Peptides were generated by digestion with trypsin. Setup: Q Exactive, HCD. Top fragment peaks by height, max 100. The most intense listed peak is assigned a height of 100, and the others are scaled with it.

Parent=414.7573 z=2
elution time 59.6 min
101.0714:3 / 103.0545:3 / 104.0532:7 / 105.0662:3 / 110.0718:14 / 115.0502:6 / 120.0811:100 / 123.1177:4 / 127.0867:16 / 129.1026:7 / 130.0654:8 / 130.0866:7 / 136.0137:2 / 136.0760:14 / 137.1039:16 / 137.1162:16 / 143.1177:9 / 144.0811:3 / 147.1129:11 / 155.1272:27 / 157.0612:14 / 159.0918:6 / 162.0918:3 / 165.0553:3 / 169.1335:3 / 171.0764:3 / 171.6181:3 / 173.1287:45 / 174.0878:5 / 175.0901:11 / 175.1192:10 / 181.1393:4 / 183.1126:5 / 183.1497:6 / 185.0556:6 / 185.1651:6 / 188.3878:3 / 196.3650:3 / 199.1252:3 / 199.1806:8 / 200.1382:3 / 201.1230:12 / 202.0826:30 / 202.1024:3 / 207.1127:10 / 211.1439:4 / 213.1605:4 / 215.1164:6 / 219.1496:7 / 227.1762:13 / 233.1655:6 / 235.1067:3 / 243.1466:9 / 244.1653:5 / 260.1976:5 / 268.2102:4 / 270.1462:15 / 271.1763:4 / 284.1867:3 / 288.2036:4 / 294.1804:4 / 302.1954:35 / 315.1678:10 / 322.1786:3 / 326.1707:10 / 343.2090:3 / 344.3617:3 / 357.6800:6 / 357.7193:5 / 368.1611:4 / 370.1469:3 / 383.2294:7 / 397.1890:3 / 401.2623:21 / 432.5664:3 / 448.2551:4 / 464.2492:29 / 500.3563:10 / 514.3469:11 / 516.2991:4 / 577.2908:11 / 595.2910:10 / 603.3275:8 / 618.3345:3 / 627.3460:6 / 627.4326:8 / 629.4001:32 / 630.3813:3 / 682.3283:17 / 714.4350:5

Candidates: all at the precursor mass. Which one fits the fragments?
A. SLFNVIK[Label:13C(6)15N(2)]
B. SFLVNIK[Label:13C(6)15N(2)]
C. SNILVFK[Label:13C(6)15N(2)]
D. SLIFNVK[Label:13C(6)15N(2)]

SNILVFK[Label:13C(6)15N(2)], candidate C. How many b and y ions does each candidate match? 3 for A, 3 for B, 7 for C and 2 for D.

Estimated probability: 99%
Fragment annotation:
| m/z | ion |
|---|---|
| 120.0811 | imm F |
| 137.1162 | y1-H2O |
| 155.1272 | y1 |
| 174.0878 | a2 |
| 185.0556 | b2-NH3 |
| 202.0826 | b2 |
| 284.1867 | y2-H2O |
| 302.1954 | y2 |
| 315.1678 | b3 |
| 401.2623 | y3 |
| 514.3469 | y4 |
| 627.4326 | y5 |